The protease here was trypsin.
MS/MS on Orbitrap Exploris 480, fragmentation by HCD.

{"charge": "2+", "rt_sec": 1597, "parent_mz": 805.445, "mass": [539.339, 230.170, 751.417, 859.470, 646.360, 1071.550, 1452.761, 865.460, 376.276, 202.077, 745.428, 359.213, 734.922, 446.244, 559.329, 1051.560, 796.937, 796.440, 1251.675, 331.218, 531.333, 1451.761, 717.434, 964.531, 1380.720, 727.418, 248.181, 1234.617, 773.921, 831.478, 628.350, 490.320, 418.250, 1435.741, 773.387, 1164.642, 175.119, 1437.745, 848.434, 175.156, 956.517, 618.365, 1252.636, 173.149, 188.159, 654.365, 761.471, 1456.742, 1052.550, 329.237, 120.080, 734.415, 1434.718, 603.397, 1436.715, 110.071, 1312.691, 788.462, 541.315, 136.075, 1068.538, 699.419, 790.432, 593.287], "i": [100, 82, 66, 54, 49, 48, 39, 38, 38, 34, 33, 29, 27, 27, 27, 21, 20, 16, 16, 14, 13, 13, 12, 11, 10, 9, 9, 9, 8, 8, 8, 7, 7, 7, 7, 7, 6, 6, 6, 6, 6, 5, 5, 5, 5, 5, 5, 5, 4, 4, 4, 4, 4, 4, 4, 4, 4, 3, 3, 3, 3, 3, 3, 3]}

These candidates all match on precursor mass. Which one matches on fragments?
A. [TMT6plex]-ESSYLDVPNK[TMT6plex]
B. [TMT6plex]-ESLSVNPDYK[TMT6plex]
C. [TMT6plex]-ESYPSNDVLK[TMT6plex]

Option: B; peptide: [TMT6plex]-ESLSVNPDYK[TMT6plex].

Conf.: 99%
Peaks accounted for: 136.08 is immonium Y | 230.17 is cleaved tag | 331.22 is a1 | 359.21 is b1 | 376.28 is y1 | 418.25 is a2 | 446.24 is b2 | 531.33 is a3 | 539.34 is y2 | 541.32 is b3-H2O | 559.33 is b3 | 618.37 is a4 | 628.35 is b4-H2O | 646.36 is b4 | 654.37 is y3 | 717.43 is a5 | 727.42 is b5-H2O | 745.43 is b5 | 751.42 is y4 | 796.44 is prec-H2O++ | 796.94 is prec-NH3++ | 831.48 is a6 | 848.43 is y5-NH3 | 859.47 is b6 | 865.46 is y5 | 956.52 is b7 | 964.53 is y6 | 1051.56 is y7 | 1071.55 is b8 | 1164.64 is y8 | 1234.62 is b9 | 1251.68 is y9